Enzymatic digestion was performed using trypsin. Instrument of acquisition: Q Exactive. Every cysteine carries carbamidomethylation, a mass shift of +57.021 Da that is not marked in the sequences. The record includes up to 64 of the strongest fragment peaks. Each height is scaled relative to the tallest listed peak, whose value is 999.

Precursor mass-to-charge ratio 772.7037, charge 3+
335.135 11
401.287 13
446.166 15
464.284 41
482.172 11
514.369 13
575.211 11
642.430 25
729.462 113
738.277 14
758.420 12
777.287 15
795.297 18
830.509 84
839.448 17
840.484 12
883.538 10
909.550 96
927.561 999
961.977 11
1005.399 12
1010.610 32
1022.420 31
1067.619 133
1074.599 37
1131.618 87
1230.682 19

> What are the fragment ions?
401.287 → y3
514.369 → y4
642.430 → y5
729.462 → y6
830.509 → y7
927.561 → y8
464.284 → y8²⁺
1074.599 → y9
1131.618 → y10
446.166 → b4
575.211 → b5
738.277 → b6
795.297 → b7
1022.420 → b9
909.550 → y8-H2O
1067.619 → y10-CH4SO
1230.682 → y11-CH4SO
777.287 → b7-H2O
1005.399 → b9-NH3
335.135 → int. NYG
482.172 → int. NYGM[Oxidation]

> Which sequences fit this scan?
SGWDEYGINYGM[Oxidation]PTSQLIIR (very high)

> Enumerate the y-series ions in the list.
y3, y4, y5, y6, y7, y8, y9 and y10.

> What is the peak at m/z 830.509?
Peak m/z 830.509 -> y7: the last 7 residues (TSQLIIR), charge 1+.

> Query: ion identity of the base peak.
The peak at m/z 927.561 comes from y8, that is, the last 8 residues (PTSQLIIR), charge 1+.